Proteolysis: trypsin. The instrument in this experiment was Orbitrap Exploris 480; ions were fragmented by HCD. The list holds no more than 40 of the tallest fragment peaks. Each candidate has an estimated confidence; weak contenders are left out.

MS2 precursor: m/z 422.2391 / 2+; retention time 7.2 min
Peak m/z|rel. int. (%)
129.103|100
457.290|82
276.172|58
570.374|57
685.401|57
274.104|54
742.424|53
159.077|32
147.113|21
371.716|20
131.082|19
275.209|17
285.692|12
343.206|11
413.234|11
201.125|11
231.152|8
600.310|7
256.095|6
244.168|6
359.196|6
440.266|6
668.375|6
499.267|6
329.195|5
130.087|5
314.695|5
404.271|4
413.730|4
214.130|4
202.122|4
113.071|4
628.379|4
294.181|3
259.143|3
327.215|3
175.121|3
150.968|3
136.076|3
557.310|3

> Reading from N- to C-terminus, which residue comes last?
Lysine [K].

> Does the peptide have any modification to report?
Nope.

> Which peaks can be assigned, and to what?
| m/z | ion |
|---|---|
| 129.103 | y1-H2O |
| 457.290 | y4 |
| 570.374 | y5 |
| 685.401 | y6 |
| 274.104 | b3 |
| 742.424 | y7 |
| 159.077 | b2 |
| 147.113 | y1 |
| 371.716 | y7++ |
| 131.082 | a2 |
| 285.692 | y5++ |
| 343.206 | y6++ |
| 413.234 | parent-H2O++ |
| 600.310 | b6 |
| 256.095 | b3-H2O |
| 244.168 | y2 |
| 440.266 | y4-NH3 |
| 668.375 | y6-NH3 |
| 130.087 | y1-NH3 |
| 413.730 | parent-NH3++ |
| 214.130 | int. GR |
| 327.215 | int. IGR |

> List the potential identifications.
TGDIGRPK
Posterior probability: 99%
Other possibilities: n/a

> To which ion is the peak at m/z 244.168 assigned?
The signal at m/z 244.168 is annotated y2: the last 2 residues (PK), charge 1+.

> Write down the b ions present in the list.
b2, b3 and b6.

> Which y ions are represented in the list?
y1, y2, y4, y5, y6 and y7.

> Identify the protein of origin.
Molybdopterin-synthase adenylyltransferase MoeB (moeB, A0A6N7ILA3, Desulfofundulus thermobenzoicus), residues 79 to 86 (other genes whose proteins hold it: 1).